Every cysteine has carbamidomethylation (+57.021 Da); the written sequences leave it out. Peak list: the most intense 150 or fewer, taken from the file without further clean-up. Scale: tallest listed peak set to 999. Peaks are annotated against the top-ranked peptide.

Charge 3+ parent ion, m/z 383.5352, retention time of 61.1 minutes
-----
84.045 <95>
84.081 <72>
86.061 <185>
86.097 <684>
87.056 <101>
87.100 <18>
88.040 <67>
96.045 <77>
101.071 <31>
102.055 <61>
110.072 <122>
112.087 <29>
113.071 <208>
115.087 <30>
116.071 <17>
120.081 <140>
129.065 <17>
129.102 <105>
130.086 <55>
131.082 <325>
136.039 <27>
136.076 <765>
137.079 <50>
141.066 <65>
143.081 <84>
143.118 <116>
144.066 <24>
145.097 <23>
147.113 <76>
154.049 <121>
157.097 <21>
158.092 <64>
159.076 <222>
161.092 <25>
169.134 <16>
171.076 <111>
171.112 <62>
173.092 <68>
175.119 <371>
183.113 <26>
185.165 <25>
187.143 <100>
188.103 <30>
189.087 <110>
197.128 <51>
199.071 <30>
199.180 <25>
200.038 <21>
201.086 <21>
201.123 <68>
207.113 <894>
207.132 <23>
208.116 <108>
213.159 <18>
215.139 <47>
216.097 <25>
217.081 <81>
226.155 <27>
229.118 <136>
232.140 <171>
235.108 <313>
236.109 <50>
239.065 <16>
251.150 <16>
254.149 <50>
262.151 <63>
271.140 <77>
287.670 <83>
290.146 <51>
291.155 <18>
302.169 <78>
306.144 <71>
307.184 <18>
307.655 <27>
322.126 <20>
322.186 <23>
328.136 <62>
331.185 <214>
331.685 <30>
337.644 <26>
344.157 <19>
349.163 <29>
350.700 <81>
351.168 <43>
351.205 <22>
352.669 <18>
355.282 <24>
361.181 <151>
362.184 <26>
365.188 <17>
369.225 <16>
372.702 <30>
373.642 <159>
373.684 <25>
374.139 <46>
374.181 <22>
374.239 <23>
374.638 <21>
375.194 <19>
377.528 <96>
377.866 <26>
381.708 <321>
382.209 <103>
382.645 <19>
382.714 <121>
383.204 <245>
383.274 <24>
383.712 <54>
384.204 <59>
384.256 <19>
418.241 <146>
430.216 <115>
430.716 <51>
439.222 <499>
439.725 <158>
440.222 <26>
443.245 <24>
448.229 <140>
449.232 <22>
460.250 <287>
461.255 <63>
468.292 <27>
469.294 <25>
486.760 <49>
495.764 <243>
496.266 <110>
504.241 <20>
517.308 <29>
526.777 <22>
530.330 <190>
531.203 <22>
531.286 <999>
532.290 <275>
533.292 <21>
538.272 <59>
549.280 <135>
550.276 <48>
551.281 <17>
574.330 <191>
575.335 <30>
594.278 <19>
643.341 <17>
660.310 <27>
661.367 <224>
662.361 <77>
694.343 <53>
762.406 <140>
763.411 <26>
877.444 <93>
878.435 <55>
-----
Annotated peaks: 84.081: K-NH3 immonium, 86.097: L/I immonium, 87.100: L/I immonium 13C, 88.040: D immonium, 112.087: R-NH3 immonium, 131.082: a2, 141.066: b2-H2O, 158.092: y1-NH3, 159.076: b2, 175.119: y1, 254.149: b3-H2O, 287.670: y5 2+, 290.146: y2, 331.185: y6 2+, 331.685: y6 2+ 13C, 372.702: y7-H2O 2+, 377.528: precursor-H2O 3+, 377.866: precursor-H2O 3+ 13C, 381.708: y7 2+, 382.209: y7 2+ 13C, 418.241: y3, 430.216: y8-H2O 2+, 430.716: y8-H2O 2+ 13C, 439.222: y8 2+, 439.725: y8 2+ 13C, 440.222: y8 2+ 13C2, 486.760: y9-H2O 2+, 495.764: y9 2+, 496.266: y9 2+ 13C, 517.308: y4, 574.330: y5, 575.335: y5 13C, 661.367: y6, 762.406: y7, 763.411: y7 13C, 877.444: y8
Match: GTLDTSGVKDR
ID confidence: very strong, 99%
Mods: none; Calculated monoisotopic mass: 1147.5833 Da; Backbone bonds with an ion: 9 of 10; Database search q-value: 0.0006; Observed mass: 1147.584 Da

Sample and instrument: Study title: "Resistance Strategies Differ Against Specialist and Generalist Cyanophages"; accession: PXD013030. Experimental condition: organism: Synechococcus; treatment: cyanophage infection. Proteins were proteolysed with trypsin. Run on Q Exactive, fragmented with HCD.